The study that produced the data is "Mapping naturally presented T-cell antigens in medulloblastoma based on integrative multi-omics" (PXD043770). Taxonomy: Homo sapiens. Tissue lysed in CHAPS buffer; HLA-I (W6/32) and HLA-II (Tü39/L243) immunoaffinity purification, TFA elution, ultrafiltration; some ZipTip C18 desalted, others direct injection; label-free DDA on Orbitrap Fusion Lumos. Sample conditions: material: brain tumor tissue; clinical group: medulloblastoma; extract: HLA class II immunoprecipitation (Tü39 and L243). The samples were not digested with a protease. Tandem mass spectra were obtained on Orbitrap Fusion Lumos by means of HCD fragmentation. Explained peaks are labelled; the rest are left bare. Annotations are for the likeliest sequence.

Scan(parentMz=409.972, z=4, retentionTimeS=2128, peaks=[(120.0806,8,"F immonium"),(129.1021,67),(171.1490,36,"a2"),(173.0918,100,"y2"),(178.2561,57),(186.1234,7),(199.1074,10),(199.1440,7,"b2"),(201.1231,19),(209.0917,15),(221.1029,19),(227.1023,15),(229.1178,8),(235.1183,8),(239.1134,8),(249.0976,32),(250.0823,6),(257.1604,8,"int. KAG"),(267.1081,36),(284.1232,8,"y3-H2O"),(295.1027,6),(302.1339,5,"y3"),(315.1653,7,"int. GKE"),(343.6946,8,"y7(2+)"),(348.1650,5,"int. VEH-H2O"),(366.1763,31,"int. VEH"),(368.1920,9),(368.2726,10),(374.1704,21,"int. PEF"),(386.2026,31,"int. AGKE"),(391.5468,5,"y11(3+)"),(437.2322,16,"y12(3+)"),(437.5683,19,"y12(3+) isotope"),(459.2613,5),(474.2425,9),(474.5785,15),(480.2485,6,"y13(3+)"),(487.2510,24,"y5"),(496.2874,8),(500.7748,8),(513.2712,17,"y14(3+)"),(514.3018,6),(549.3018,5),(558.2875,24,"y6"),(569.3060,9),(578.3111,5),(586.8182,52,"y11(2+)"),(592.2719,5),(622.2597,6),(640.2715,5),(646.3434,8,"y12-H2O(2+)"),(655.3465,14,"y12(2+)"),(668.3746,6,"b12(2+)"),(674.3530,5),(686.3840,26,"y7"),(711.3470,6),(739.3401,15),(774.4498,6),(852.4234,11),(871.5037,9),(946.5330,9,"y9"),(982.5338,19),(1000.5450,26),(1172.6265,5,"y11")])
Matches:
1. VVEHPEFLKAGKEPG | 0.99
Mods: none | Elemental formula: C75H117N19O22 | Intensity explained: 50% | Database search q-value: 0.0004 | Precursor neutral mass: 1635.859 Da